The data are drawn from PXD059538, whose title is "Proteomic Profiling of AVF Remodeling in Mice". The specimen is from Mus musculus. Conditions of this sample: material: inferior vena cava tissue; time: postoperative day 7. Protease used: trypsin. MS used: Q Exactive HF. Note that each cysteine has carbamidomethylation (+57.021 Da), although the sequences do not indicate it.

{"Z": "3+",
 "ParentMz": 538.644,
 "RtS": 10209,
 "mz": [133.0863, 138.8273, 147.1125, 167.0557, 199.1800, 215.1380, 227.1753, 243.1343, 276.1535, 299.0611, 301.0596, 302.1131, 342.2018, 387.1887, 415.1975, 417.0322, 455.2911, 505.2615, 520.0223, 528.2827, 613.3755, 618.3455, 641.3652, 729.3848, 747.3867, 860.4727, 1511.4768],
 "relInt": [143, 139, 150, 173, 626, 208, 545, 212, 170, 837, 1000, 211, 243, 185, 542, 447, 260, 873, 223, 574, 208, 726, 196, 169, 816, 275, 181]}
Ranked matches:
1. LLWDLLLELTQEK, firm
Calculated mass: 1612.9076 Da
Matched intensity: 63%
Bond coverage: 9 of 12
Species: Mus musculus
Precursor neutral mass: 1612.910 Da
Fragment annotation:
147.1125,y1 +K
276.1535,y2 +E
505.2615,y4 +TQ
618.3455,y5 +L
747.3867,y6 +E
860.4727,y7 +L
227.1753,b2 +LL
528.2827,b4 +WD
641.3652,b5 +L
387.1887,y3-17
199.1800,a2
215.1380,int. LT
243.1343,int. LE
302.1131,int. WD
342.2018,int. DLL
415.1975,int. LWD